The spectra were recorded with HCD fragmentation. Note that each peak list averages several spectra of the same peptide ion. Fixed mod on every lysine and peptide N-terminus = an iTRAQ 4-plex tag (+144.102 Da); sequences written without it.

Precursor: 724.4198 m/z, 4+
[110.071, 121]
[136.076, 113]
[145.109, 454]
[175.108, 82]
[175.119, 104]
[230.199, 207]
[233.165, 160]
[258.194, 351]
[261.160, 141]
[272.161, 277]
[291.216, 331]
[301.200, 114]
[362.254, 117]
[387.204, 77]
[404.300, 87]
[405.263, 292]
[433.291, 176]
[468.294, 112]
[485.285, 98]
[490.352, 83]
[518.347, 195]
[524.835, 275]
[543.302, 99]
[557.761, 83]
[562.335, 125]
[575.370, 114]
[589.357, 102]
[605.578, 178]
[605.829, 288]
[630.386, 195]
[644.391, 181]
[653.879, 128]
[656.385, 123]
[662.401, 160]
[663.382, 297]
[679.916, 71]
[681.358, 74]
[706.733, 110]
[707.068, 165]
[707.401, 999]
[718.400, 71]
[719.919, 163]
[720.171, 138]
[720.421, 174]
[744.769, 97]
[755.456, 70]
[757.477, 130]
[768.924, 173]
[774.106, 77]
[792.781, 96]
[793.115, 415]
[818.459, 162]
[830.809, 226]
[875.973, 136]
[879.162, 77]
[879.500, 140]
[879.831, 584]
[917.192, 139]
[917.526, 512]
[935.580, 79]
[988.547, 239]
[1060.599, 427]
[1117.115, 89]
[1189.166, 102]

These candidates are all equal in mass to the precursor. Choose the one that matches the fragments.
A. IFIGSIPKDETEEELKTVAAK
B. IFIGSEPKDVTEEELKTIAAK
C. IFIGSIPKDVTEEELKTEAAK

C, namely IFIGSIPKDVTEEELKTEAAK. Series b and y, matched ions: 19 for A, 15 for B and 29 for C.

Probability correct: 0.99
Fragment annotation: whole tag 145.109, a1 230.199, internal-FI-CO 233.165, b1 258.194, internal-FI 261.160, y1 291.216, y2 362.254, b2 405.263, y3 433.291, y6++ 468.294, internal-PKD 485.285, a3 490.352, b3 518.347, y7++ 524.835, y4 562.335, b4 575.370, y8++ 589.357, b9++ 630.386, b5-H2O 644.391, y9++ 653.879, b5 662.401, y5 663.382, b10++ 679.916, y15+++ 707.401, y10++ 718.400, prec-H2O++++ 719.919, prec-NH3++++ 720.171, prec-NH3++++ isotope 720.421, b16+++ 744.769, b6-H2O 757.477, y11++ 768.924, y17+++ 774.106, y18+++ 793.115, y12++ 818.459, y19+++ 830.809, y13++ 875.973, y20+++ 879.831, y6 935.580, y15++ 1060.599, y18++ 1189.166